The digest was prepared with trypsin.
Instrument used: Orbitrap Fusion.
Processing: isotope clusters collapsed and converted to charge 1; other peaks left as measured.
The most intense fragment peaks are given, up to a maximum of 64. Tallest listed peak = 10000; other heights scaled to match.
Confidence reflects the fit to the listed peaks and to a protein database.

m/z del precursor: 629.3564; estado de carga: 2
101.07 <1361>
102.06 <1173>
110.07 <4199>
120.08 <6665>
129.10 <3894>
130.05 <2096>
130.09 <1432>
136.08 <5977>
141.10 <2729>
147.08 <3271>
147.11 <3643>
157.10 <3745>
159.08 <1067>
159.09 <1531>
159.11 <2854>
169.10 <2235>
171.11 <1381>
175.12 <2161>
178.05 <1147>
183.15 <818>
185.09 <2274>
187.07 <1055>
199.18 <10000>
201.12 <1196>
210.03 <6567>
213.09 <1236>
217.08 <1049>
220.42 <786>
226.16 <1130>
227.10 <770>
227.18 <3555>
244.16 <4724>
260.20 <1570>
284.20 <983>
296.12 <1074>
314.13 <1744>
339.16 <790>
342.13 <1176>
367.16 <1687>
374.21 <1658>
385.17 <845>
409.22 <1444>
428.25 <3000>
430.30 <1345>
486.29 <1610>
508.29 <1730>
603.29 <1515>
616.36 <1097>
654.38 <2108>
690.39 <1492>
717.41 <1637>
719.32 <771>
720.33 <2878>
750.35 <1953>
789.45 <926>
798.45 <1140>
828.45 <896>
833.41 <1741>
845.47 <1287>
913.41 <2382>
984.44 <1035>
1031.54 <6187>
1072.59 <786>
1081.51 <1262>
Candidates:
1. LLGEQTADGILK (prob. 0.99)
PTMs: none
Calculated mass: 1256.6976 Da
Precursor mass error: +0.5 ppm
Share of listed intensity explained: 29%
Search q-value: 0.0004
Neutral mass: 1256.698 Da
Residues whose order the peaks leave open: A7-D8, G9-I10
Ion assignments:
- 147.11: y1
- 260.20: y2
- 430.30: y4
- 616.36: y6
- 717.41: y7
- 845.47: y8
- 1031.54: y10
- 227.18: b2
- 284.20: b3
- 129.10: y1-H2O
- 130.09: y1-NH3
- 828.45: y8-NH3
- 199.18: a2
- 101.07: immonium Q
- 102.06: immonium E